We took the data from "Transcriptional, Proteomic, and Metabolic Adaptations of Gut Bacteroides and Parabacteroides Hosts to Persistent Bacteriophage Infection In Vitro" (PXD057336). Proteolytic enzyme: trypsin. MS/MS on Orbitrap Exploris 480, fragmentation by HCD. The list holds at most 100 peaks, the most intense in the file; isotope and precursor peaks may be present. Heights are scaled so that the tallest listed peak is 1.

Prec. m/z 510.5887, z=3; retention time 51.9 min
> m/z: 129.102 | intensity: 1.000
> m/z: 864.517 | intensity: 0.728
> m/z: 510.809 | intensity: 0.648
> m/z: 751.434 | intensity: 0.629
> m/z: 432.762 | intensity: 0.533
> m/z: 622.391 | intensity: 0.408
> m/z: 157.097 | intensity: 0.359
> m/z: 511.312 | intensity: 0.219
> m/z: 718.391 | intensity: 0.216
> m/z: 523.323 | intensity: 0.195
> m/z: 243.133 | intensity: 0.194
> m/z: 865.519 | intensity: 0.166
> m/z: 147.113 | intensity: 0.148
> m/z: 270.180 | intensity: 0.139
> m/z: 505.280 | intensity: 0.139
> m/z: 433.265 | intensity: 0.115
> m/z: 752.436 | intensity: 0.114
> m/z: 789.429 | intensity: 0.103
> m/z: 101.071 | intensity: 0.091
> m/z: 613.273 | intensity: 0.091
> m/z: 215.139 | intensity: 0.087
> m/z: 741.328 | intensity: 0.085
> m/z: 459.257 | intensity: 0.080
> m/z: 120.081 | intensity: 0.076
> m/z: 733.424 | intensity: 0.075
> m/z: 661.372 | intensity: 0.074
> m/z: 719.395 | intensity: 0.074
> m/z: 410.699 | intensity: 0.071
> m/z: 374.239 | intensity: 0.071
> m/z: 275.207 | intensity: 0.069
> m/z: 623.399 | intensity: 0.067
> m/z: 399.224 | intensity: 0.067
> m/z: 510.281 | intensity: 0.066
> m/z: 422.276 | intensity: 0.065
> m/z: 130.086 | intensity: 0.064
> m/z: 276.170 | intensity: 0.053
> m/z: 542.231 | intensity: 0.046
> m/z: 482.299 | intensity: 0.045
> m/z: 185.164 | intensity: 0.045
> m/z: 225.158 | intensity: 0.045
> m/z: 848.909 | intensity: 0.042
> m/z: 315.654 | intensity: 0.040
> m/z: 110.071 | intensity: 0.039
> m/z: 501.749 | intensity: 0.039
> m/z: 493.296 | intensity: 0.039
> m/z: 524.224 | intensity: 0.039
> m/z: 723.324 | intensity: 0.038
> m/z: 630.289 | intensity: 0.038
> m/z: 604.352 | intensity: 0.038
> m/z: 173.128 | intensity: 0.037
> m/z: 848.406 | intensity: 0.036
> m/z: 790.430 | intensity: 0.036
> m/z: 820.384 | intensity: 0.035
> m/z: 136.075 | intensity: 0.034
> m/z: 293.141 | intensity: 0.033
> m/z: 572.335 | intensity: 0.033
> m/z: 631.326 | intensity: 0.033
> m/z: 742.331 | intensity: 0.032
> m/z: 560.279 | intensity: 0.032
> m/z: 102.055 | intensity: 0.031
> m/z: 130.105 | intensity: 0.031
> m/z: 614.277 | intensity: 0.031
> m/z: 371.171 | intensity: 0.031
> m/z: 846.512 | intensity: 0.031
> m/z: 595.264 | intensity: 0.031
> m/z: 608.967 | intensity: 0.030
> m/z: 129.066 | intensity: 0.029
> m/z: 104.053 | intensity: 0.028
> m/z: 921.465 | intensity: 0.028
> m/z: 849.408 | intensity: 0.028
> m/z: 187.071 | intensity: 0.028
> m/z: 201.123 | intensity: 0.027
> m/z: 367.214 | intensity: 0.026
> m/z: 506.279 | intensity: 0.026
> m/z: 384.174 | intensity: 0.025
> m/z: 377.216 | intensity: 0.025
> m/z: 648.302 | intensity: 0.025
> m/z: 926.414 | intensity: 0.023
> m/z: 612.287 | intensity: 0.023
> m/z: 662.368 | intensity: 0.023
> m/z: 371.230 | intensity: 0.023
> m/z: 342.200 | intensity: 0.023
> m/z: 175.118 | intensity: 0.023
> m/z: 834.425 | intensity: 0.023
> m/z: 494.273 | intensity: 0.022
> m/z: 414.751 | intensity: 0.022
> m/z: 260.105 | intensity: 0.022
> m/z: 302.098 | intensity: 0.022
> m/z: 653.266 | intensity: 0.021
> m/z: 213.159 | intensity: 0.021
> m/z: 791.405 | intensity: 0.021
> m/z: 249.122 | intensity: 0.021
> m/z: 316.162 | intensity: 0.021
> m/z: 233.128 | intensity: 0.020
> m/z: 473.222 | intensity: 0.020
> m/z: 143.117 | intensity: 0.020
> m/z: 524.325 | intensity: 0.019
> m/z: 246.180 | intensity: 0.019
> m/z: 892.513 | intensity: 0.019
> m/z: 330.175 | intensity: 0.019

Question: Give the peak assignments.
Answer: {"147.113": "y(1)", "246.180": "y(2)", "374.239": "y(4)", "505.280": "y(5)", "604.352": "y(6)", "661.372": "y(7)", "718.391": "y(8)", "789.429": "y(9)", "542.231": "b(5)", "613.273": "b(6)", "741.328": "b(7)", "371.171": "b(7)^2", "926.414": "b(10)", "129.102": "y(1)-H2O", "130.086": "y(1)-NH3", "524.224": "b(5)-H2O", "595.264": "b(6)-H2O", "723.324": "b(7)-H2O", "102.055": "a(1)", "101.071": "immonium Q", "104.053": "immonium M", "110.071": "immonium H", "120.081": "immonium F", "130.105": "y(1)-H2O M+1", "506.279": "y(5) M+1", "614.277": "b(6) M+1", "719.395": "y(8) M+1", "742.331": "b(7) M+1", "790.430": "y(9) M+1"}

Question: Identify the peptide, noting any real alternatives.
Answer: EAHGFAQAGGVMGAVK
Match confidence: secure
Apparently also in the isolation window: GVLEVTFKK/2 at m/z 510.81, with b(2) 157.097, b(3) 270.180, y(2) 275.207, b(4) 399.224, y(3) 422.276, y(4) 523.323, y(5) 622.391, y(6) 751.434, y(7) 864.517